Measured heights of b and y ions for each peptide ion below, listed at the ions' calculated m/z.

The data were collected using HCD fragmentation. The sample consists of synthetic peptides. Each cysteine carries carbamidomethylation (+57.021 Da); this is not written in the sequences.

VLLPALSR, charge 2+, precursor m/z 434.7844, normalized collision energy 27
175.119 2 y1
213.160 58 b2
262.151 1 y2
272.166 37 y5 2+
326.244 4 b3
328.708 13 y6 2+
375.235 3 y3
446.272 6 y4
543.325 100 y5
656.409 34 y6
769.493 5 y7

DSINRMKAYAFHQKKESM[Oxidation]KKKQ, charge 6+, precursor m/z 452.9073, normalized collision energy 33
138.089 3 y2 2+
147.076 100 y1
203.066 22 b2
275.171 24 y2
383.218 11 y6 2+
403.266 9 y3
426.911 5 y10 3+
447.739 9 y7 2+
458.737 4 b8 2+
472.598 36 y11 3+
511.787 12 y8 2+
521.621 22 y12 3+
531.361 7 y4
545.300 35 y13 3+
575.834 18 y9 2+
599.654 19 y14 3+
623.333 16 y15 3+
639.864 11 y10 2+
708.393 13 y11 2+
817.446 5 y13 2+

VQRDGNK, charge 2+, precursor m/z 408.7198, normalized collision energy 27
147.113 98 y1
261.156 15 y2
318.177 25 y3
359.186 21 y6 2+
384.235 13 b3
499.262 69 b4
589.305 15 y5
670.327 100 b6
717.364 42 y6

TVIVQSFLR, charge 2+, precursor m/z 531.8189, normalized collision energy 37
175.119 27 y1
201.123 81 b2
288.203 5 y2
314.207 15 b3
325.685 1 y5 2+
375.219 1 y6 2+
413.276 1 b4
435.271 7 y3
522.303 31 y4
650.362 68 y5
749.430 84 y6
862.515 100 y7
961.583 2 y8

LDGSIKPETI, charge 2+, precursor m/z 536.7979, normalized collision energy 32
132.102 49 y1
229.118 91 b2
233.150 47 y2
286.140 19 b3
362.192 3 y3
373.172 32 b4
459.245 100 y4
486.256 8 b5
587.340 63 y5
614.351 5 b6
700.424 20 y6
787.456 11 y7
840.446 19 b8
844.477 89 y8
941.494 35 b9
959.504 83 y9

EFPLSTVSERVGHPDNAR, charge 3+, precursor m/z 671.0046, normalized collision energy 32
175.119 12 y1
277.118 9 b2
286.643 3 y5 2+
360.199 15 y3
374.171 2 b3
475.226 1 y4
511.268 5 y9 2+
572.279 13 y5
574.287 1 b5
575.789 3 y10 2+
619.305 18 y11 2+
668.839 14 y12 2+
709.338 2 y6
719.363 25 y13 2+
720.367 7 b13 2+
762.879 100 y14 2+
766.359 3 y7
774.403 1 b7
819.421 35 y15 2+
865.427 3 y8
867.948 74 y16 2+
883.429 3 b16 2+
941.482 2 y17 2+

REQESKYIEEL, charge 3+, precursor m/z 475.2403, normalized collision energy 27
132.102 100 y1
261.145 4 y2
286.151 4 b2
414.210 13 b3
461.225 19 b7 2+
517.767 46 b8 2+
543.252 25 b4
582.288 58 b9 2+
630.284 19 b5
646.810 67 b10 2+
758.379 21 b6
921.442 7 b7

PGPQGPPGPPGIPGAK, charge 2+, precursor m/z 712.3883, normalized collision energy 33
147.113 13 y1
155.081 19 b2
218.150 5 y2
252.134 5 b3
275.171 7 y3
372.224 100 y4
380.193 4 b4
437.214 12 b5
494.285 30 y11 2+
534.267 4 b6
639.382 6 y7
688.341 5 b8
736.435 12 y8
793.457 13 y9
890.509 19 y10
939.468 5 b11
987.562 32 y11
1044.584 15 y12
1052.552 14 b12

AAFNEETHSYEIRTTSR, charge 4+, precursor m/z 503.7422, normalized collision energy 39
143.081 40 b2
175.119 90 y1
367.219 81 y6 2+
417.214 26 y10 3+
450.897 17 y11 3+
464.246 20 y4
513.272 27 y8 2+
556.788 100 y9 2+
574.940 9 y14 3+
625.318 66 y10 2+
675.842 91 y11 2+
733.432 11 y6
740.363 70 y12 2+
804.884 43 y13 2+
861.906 32 y14 2+

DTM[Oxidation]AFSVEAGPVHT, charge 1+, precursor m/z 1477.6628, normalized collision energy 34
217.082 3 b2
257.124 100 y2
356.193 5 y3
364.117 15 b3
435.154 29 b4
453.246 53 y4
510.267 94 y5
581.304 64 y6
582.223 15 b5
669.255 7 b6
710.347 48 y7
768.323 4 b7
809.415 16 y8
896.447 22 y9
968.403 4 b9
1043.516 8 y10
1114.553 8 y11
1358.604 5 b13

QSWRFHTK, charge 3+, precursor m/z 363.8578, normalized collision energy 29
147.113 79 y1
193.113 11 y3 2+
248.160 100 y2
266.648 4 y4 2+
344.698 36 y5 2+
353.177 5 b5 2+
385.219 32 y3
421.706 26 b6 2+
437.738 45 y6 2+
472.230 90 b7 2+
481.254 64 y7 2+
532.288 17 y4
705.347 4 b5

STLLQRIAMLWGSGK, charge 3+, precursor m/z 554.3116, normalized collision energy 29
147.113 3 y1
189.087 21 b2
204.134 5 y2
291.166 5 y3
302.171 5 b3
324.179 1 y6 2+
348.188 17 y4
350.211 5 b6 2+
406.753 1 b7 2+
415.255 1 b4
442.272 1 b8 2+
534.267 24 y5
559.811 6 y10 2+
623.840 39 y11 2+
647.351 14 y6
680.382 77 y12 2+
699.415 4 b6
736.924 100 y13 2+
778.392 13 y7
787.448 5 y14 2+
812.499 1 b7
849.429 9 y8
883.536 6 b8
962.513 2 y9
1014.576 7 b9
1127.661 3 b10